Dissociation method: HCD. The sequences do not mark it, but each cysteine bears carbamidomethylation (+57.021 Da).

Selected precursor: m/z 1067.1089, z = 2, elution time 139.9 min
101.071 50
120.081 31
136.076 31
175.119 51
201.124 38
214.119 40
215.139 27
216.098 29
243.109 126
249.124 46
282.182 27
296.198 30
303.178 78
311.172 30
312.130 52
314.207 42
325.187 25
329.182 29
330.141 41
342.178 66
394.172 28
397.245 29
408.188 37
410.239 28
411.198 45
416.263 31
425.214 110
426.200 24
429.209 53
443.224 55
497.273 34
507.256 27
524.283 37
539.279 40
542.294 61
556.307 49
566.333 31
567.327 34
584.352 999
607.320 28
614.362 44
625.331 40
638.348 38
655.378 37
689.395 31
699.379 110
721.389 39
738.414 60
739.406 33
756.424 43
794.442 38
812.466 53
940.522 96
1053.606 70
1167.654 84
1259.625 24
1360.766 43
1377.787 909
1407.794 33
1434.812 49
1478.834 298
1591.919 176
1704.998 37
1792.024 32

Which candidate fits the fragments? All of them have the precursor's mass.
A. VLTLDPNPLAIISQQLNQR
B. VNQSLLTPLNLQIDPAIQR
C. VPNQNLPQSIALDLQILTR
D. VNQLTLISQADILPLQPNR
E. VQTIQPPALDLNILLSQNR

The answer is B. Tally of matched b and y ions: 4 for A, 21 for B, 2 for C, 5 for D and 2 for E.

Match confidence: confident, 99%
Fragment assignments: 175.119 = y1, 303.178 = y2, 416.263 = y3, 584.352 = y5, 699.379 = y6, 812.466 = y7, 940.522 = y8, 1053.606 = y9, 1167.654 = y10, 1377.787 = y12, 689.395 = y12^2+, 1478.834 = y13, 1591.919 = y14, 1704.998 = y15, 1792.024 = y16, 214.119 = b2, 342.178 = b3, 429.209 = b4, 542.294 = b5, 655.378 = b6, 756.424 = b7, 567.327 = y5-NH3, 1360.766 = y12-NH3, 411.198 = b4-H2O, 524.283 = b5-H2O, 638.348 = b6-NH3, 738.414 = b7-H2O, 739.406 = b7-NH3, 201.124 = internal SL, 215.139 = internal LT, 216.098 = internal QS, 243.109 = internal NQ, 282.182 = internal PAI, 296.198 = internal SLL-H2O, 311.172 = internal QSL-H2O, 312.130 = internal NQS-H2O, 314.207 = internal SLL, 325.187 = internal PLN, 329.182 = internal QSL, 330.141 = internal NQS, 410.239 = internal PAIQ, 443.224 = internal NQSL, 566.333 = internal PLNLQ, 101.071 = immonium Q